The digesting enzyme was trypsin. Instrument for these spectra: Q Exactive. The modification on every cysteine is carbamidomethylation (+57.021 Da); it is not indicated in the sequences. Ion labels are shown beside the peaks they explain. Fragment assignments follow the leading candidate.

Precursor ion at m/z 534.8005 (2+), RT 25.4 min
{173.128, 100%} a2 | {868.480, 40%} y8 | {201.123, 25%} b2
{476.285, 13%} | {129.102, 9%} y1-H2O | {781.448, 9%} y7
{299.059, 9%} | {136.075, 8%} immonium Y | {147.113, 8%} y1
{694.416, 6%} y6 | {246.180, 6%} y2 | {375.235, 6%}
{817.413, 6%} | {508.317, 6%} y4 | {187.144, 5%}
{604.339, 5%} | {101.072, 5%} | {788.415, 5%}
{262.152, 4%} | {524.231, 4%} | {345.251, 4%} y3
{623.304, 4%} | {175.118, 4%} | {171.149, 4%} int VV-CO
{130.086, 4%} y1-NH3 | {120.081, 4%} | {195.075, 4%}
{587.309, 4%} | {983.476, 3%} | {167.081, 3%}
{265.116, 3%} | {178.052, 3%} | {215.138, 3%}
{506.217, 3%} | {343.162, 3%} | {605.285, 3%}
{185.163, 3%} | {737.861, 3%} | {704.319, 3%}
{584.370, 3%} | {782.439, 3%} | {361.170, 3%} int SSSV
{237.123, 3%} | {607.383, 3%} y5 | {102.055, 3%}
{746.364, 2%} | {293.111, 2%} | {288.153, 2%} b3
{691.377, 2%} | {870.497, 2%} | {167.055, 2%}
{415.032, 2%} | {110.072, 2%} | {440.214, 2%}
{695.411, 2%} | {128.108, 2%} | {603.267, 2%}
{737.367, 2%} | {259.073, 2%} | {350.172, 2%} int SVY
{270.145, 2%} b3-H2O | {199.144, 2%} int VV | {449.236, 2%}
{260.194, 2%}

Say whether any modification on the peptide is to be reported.
The answer is no.

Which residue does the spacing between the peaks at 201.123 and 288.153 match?
Peak-to-peak difference 87.030; matches serine (S), residue mass 87.032.

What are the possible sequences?
SLSSSVYVVK (99%)